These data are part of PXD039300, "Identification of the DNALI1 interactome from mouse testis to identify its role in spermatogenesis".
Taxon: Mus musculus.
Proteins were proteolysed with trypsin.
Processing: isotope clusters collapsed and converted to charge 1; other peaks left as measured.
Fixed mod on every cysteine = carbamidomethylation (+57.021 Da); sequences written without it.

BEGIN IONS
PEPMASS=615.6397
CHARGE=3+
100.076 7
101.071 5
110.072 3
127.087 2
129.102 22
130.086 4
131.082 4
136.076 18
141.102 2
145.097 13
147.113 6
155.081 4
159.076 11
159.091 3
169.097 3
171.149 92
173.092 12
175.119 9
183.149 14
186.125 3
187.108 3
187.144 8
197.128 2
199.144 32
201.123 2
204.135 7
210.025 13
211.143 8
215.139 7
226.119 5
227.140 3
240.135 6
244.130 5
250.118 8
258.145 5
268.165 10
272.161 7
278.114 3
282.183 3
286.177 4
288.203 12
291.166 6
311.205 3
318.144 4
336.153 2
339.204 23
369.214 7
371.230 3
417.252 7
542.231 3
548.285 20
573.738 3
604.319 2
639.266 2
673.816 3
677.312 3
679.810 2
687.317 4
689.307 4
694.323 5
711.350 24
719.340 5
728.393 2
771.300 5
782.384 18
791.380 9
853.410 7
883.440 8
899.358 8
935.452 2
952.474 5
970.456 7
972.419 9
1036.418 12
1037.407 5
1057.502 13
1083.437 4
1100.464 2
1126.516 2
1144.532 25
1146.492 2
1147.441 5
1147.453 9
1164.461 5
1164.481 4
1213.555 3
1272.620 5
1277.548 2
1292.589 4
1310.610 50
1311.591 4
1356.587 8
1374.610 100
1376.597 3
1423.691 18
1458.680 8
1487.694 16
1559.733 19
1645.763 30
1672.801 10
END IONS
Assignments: 175.12 = y_1+ +R | 288.20 = y_2+ +L | 417.25 = y_3+ +E | 548.29 = y_4+ +M | 711.35 = y_5+ +Y | 782.38 = y_6+ +A | 883.44 = y_7+ +T | 970.46 = y_8+ +S | 1057.50 = y_9+ +S | 1144.53 = y_10+ +S | 1272.62 = y_11+ +K | 694.32 = y_12++ +D | 1458.68 = y_13+ +A | 1559.73 = y_14+ +T | 1672.80 = y_15+ +L | 173.09 = b_2+ +AT | 286.18 = b_3+ +L | 1126.52 = y_10-H2O+ | 155.08 = b_2-H2O+ | 268.17 = b_3-H2O+ | 369.21 = b_4-H2O+ | 145.10 = a_2+ | 318.14 = internal TAY-H2O | 336.15 = internal TAY | 136.08 = immonium Y
First choice: ATLTADKSSSTAYMELR (high, 99%)
PTMs: none
Monoisotopic mass: 1843.8986 Da
Explained intensity: 27%
Bond coverage: 15 of 16
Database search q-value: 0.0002
Stretches of unproven order: A1-T2